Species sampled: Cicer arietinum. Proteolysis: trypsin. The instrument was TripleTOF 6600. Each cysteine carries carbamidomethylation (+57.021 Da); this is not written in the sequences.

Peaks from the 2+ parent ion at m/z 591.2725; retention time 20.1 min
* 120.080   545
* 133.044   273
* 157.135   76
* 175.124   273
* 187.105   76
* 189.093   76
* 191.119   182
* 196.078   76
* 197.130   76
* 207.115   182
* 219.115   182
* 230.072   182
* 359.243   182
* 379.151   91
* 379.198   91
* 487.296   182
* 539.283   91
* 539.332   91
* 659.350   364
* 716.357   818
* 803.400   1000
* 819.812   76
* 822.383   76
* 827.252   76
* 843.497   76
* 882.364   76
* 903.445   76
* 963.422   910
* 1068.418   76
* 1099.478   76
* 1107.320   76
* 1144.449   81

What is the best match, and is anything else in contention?
AFCSGGDQALR
Estimated confidence: 0.99
Could also be: n/a

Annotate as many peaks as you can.
  359.24 y(3)
  487.30 y(4)
  659.35 y(6)
  716.36 y(7)
  803.40 y(8)
  963.42 y(9)
  219.12 b(2)
  191.12 a(2)
  120.08 imm. F
  133.04 imm. C(cam)

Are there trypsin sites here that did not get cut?
Zero missed sites.

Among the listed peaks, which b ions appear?
b2.

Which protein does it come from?
1,4-dihydroxy-2-naphthoyl-CoA synthase (LOC101489563, A0A1S2YTP9), residues 143 to 153.